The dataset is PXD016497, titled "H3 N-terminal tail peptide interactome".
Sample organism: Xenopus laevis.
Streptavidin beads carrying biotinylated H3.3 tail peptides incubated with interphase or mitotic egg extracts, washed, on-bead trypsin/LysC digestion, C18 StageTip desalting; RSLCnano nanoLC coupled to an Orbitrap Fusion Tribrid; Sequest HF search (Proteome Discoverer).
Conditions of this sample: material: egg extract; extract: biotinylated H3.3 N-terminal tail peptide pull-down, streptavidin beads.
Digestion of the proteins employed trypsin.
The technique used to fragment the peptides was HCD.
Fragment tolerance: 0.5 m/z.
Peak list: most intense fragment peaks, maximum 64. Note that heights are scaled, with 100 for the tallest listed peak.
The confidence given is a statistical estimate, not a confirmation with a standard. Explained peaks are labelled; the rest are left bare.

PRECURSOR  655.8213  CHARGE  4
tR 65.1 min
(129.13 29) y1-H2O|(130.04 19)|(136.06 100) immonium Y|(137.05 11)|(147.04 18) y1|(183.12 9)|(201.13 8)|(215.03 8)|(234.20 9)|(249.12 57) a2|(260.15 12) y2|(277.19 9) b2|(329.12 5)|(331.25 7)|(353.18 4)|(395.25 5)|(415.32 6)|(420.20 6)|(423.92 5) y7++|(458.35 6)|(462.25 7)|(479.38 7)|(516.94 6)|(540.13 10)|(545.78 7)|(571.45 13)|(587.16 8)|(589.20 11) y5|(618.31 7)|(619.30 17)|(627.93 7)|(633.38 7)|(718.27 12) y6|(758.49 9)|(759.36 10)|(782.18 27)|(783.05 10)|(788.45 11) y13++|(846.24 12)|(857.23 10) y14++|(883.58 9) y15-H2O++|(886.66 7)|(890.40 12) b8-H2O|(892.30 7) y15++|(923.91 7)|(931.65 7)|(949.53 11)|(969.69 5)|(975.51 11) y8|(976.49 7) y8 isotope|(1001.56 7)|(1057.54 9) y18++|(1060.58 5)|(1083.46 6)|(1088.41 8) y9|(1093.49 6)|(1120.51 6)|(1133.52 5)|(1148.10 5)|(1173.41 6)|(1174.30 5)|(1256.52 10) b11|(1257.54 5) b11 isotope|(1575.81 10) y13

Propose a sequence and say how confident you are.
YLDDNCLAHPNLYIEKEEAELK
Confidence in the match: 99%
Alternatives: nothing close

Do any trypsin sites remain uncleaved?
1 altogether: after K16.

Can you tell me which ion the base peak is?
The peak at m/z 136.06 is the ion immonium Y, which here means the immonium ion of tyrosine.

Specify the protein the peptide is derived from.
Arginine/serine-rich coiled-coil 1 S homeolog isoform X1 (rsrc1.S, A0A8J1KRQ6), residues 315 to 336 (other genes whose proteins hold it: 1).